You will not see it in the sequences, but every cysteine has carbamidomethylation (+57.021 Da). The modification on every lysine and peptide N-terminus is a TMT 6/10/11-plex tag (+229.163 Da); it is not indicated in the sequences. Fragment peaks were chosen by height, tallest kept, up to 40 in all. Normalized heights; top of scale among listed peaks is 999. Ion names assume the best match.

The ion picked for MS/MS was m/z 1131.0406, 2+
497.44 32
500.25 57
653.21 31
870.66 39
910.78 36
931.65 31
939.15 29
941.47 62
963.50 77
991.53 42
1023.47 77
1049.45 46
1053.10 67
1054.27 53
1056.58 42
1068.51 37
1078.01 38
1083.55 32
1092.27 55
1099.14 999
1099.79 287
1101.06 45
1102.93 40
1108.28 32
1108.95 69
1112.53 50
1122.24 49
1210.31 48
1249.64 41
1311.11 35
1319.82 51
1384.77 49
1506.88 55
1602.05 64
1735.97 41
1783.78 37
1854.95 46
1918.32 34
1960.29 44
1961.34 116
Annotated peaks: 941.47 [y8] | 1384.77 [y13] | 1122.24 [precursor-H2O^2]
Best match: IAM(+15.99)VGCGPASMSCATYLAR - 55%; alternatively other - 45%

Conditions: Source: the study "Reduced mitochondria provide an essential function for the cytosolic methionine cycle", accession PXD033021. The sample was prepared from Paratrimastix pyriformis. Protein digestion was performed with trypsin. How were the spectra acquired? On Orbitrap Fusion, using CID. Low-resolution MS/MS; allow 0.5 m/z on fragment masses.